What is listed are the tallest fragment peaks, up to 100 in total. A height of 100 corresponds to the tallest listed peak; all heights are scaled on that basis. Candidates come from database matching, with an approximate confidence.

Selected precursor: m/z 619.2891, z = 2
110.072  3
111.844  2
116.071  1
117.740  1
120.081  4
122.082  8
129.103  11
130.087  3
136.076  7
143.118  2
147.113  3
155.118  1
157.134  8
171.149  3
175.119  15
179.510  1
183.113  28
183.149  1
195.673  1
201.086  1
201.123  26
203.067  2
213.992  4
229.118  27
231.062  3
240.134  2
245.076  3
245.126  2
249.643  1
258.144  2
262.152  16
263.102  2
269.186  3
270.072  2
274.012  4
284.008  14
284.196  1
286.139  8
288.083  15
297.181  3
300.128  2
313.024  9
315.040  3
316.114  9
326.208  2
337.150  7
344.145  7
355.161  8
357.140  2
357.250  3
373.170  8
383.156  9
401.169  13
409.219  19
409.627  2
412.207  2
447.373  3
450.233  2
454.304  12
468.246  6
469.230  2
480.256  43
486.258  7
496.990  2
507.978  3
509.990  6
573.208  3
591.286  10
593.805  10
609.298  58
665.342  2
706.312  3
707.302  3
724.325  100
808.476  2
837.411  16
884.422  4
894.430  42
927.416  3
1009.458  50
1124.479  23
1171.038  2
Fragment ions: 120.081 -> imm. F, 175.119 -> y1, 201.086 -> internal-EA, 201.123 -> a2, 203.067 -> internal-DD-28, 229.118 -> b2, 231.062 -> internal-DD, 245.076 -> internal-DE, 245.126 -> y2-17, 262.152 -> y2, 286.139 -> internal-DGL, 288.083 -> internal-DDG, 316.114 -> internal-DEA, 344.145 -> b3, 373.170 -> a4, 383.156 -> b4-18, 401.169 -> b4, 409.219 -> y3, 480.256 -> y4, 591.286 -> y5-18, 609.298 -> y5, 706.312 -> y6-18, 707.302 -> y6-17, 724.325 -> y6, 837.411 -> y7, 894.430 -> y8, 1009.458 -> y9, 1124.479 -> y10
Potential peptides: {"LDDGLDEAFSR": "firm, 99%"}
Chemical formula: C52H80N14O21
Theoretical neutral mass: 1236.5622 Da
Precursor error: +1.1 ppm
Bond coverage: 10 of 10
Protein match: Low density lipoprotein receptor adapter protein 1 (LDLRAP1, Q5SW96)
Residues: 251-261
Taxon: Homo sapiens
Neutral mass: 1236.564 Da
Order not fixed by the main ion series: none

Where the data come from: The origin of the sample is Homo sapiens. Fragmentation type: HCD.